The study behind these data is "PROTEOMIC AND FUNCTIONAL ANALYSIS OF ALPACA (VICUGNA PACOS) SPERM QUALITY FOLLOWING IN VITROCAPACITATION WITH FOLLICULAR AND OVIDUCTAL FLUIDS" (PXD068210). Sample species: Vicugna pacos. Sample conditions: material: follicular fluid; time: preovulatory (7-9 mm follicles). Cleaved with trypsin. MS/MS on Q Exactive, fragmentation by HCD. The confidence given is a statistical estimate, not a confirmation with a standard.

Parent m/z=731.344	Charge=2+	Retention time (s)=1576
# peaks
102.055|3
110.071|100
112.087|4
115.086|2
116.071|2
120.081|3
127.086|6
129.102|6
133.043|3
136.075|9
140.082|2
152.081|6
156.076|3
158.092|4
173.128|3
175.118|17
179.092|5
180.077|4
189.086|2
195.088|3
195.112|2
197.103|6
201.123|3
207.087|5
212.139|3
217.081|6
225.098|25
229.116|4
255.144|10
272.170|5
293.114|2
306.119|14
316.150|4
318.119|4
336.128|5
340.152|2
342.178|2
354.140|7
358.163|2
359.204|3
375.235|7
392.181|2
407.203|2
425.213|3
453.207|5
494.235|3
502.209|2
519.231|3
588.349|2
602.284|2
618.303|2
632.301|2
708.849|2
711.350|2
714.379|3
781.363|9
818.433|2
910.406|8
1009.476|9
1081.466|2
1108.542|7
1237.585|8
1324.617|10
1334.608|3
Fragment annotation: 175.118 is y1, 272.170 is y2, 359.204 is y3, 519.231 is y4, 618.303 is y5, 781.363 is y6, 910.406 is y7, 1009.476 is y8, 1108.542 is y9, 1237.585 is y10, 1324.617 is y11, 225.098 is b2, 354.140 is b3, 453.207 is b4, 158.092 is y1-NH3, 255.144 is y2-NH3, 342.178 is y3-NH3, 502.209 is y4-NH3, 207.087 is b2-H2O, 336.128 is b3-H2O, 197.103 is a2, 425.213 is a4, 189.086 is internal SE-CO, 201.123 is internal EV-CO, 217.081 is internal SE, 229.116 is internal EV, 293.114 is internal EY, 316.150 is internal SEV, 392.181 is internal VEY, 102.055 is immonium E, 110.071 is immonium H, 112.087 is immonium R-NH3, 133.043 is immonium C(cam), 136.075 is immonium Y
Possible identities:
1) HSEVVEYVC[Carbamidomethyl]SPR - very high
Calculated mass: 1460.6718 Da
Explained intensity: 74%
Backbone bonds with an ion: 11 of 11
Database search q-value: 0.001
Order taken from the database: none